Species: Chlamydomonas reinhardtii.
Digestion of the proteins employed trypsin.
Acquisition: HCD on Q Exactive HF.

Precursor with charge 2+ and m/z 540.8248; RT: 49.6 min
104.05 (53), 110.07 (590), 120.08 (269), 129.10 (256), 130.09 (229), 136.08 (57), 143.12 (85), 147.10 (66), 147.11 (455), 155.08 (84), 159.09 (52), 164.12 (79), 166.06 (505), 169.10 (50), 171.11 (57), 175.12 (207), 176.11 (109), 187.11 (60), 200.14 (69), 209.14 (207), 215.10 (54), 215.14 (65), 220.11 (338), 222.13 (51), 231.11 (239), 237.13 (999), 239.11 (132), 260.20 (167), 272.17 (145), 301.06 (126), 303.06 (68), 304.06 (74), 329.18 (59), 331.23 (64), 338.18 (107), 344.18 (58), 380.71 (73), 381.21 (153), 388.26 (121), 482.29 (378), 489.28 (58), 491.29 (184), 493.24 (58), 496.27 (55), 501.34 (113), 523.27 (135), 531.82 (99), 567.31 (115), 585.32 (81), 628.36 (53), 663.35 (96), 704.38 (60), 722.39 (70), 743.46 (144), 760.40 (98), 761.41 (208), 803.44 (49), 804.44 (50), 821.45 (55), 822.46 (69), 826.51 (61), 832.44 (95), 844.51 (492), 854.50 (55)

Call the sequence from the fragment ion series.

For precursor m/z 540.8248 and charge 2+: neutral mass 1079.635 Da.

y series, C-terminal residue first, counted from water plus a proton (19.018):
y1 147.11: +128.09 = K
y2 260.20: +113.09 = L/I
y3 331.23: +71.03 = A
y4 388.26: +57.03 = G
y5 501.34: +113.08 = L/I
y7 743.46: +242.12 = a gap (could be E + L/I, or K + N, or N + Q, in either order)
y8 844.51: +101.05 = T
From the last y ion to the whole peptide (MH+): 236.13 = a gap (could be H + V, in either order)

b series, N-terminal residue first, counted from a proton (1.007):
b2 237.13: +236.12 = a gap (could be H + V, in either order)
b3 338.18: +101.05 = T
b? 821.45: +483.27 = a gap (residues unknown)
Mass difference, last b ion to MH+ minus H2O: 241.18 = a gap (could be K + L/I, in either order)

These singly charged ions give only part of the sequence: [236.12 Da]T[242.12 Da]LGALK. Mass does not tell L from I, so L stands for either.

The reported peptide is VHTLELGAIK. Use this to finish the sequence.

236.12: VH, 236.127 by calculation
242.12: LE, 242.127 by calculation
Total: 1079.634 Da calculated, 1079.635 Da from the precursor.

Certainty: high
Peaks accounted for: Imm-H (110.07) | y(1)-H2O (129.10) | y(1)-NH3 (130.09) | LG-CO internal (143.12) | y(1) (147.11) | LG internal (171.11) | a(2) (209.14) | TL internal (215.14) | b(2) (237.13) | HT internal (239.11) | y(2) (260.20) | y(3) (331.23) | b(3) (338.18) | TLE internal (344.18) | y(4) (388.26) | y(9)-H2O++ (482.29) | y(9)++ (491.29) | y(5) (501.34) | prec-H2O++ (531.82) | y(7) (743.46) | b(8)-H2O (803.44) | b(8)-H2O 13C (804.44) | b(8) (821.45) | y(8) (844.51)